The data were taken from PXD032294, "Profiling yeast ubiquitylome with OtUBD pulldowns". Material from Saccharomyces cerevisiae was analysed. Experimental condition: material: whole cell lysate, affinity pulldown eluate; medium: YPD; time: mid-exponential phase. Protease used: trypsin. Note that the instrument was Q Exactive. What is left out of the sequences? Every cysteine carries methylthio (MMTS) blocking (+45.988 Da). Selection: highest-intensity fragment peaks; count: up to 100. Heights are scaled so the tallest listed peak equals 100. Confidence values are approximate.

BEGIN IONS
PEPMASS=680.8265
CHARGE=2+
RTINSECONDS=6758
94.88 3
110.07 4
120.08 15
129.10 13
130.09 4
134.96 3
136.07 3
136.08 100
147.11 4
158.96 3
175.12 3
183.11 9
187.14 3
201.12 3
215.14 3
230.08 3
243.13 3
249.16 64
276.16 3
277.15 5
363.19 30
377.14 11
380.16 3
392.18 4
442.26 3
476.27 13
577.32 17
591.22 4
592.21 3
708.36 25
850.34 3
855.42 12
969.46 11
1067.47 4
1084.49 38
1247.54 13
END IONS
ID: LYDNFMTISEK
Assignment confidence: 0.99
Mods: none
Formula: C61H93N13O20S
Calculated monoisotopic mass: 1359.6381 Da
Matched intensity: 92%
From protein: Uncharacterized protein YMR160W (YMR160W, Q03823)
Residues: 474-484
Species: Saccharomyces cerevisiae
Precursor neutral mass: 1359.638 Da
Marked peaks:
147.11	y_1 +K
276.16	y_2 +E
363.19	y_3 +S
476.27	y_4 +I
577.32	y_5 +T
708.36	y_6 +M
855.42	y_7 +F
969.46	y_8 +N
1084.49	y_9 +D
1247.54	y_10 +Y
277.15	b_2 +LY
392.18	b_3 +D
129.10	y_1-H2O
130.09	y_1-NH3
1067.47	b_9-H2O
249.16	a_2
183.11	int. IS-H2O
187.14	int. TI-CO
201.12	int. IS
215.14	int. TI
230.08	int. DN
377.14	int. DNF
380.16	int. FMT
120.08	Imm-F
136.08	Imm-Y